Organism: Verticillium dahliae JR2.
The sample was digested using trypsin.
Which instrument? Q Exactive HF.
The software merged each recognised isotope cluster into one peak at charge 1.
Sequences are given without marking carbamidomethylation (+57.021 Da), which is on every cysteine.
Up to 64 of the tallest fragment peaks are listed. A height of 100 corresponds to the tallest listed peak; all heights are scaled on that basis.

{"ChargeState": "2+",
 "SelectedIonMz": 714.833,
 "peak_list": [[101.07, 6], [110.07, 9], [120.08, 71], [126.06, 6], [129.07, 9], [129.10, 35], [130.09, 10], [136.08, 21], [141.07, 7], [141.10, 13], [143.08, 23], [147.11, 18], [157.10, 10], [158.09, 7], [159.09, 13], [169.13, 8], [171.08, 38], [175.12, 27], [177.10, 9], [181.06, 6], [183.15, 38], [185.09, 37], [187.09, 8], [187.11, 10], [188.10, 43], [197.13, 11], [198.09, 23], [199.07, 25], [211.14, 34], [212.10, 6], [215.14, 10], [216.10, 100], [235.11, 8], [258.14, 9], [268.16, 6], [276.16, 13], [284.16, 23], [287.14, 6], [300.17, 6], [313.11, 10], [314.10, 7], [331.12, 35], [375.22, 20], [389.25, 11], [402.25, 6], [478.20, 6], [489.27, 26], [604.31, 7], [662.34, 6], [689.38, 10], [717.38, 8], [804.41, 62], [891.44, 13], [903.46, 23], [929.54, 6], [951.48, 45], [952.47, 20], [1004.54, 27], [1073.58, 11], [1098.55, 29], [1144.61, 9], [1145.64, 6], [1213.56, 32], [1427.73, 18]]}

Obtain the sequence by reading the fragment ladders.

A precursor at m/z 714.833 with charge 2+ means a neutral mass of 1427.651 Da.

y series read C-terminus first; origin at water plus a proton (19.018):
y1 147.11: +128.09 = K
y2 276.16: +129.05 = E
y3 375.22: +99.06 = V
y4 489.27: +114.05 = N
y6 689.38: +200.11 = a gap consistent with L/I + S, or T + V
y7 804.41: +115.03 = D
y8 951.48: +147.07 = F
y9 1098.55: +147.07 = F
y10 1213.56: +115.01 = D
From the end of the y ladder to the whole peptide (MH+): 215.10 = a gap consistent with N + T, or Q + S

b series read N-terminus first; origin at a proton (1.007):
b2 216.10: +215.09 = a gap consistent with N + T, or Q + S
b3 331.12: +115.02 = D
b4 478.20: +147.08 = F

So far the sequence reads [215.09 Da]DFFD[200.11 Da]NVEK, with masses in place of the unread parts.

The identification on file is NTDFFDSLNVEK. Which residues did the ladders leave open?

- NT: calculated 215.091, observed 215.09
- SL: calculated 200.116, observed 200.11
Total: 1427.657 Da calculated, 1427.651 Da from the precursor.

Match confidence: 0.99
Peaks accounted for: 120.08: imm F | 129.10: y_1-H2O | 130.09: y_1-NH3 | 147.11: y_1 | 188.10: a_2 | 198.09: b_2-H2O | 199.07: b_2-NH3 | 216.10: b_2 | 258.14: y_2-H2O | 276.16: y_2 | 313.11: b_3-H2O | 314.10: b_3-NH3 | 331.12: b_3 | 375.22: y_3 | 478.20: b_4 | 489.27: y_4 | 689.38: y_6 | 804.41: y_7 | 951.48: y_8 | 1098.55: y_9 | 1213.56: y_10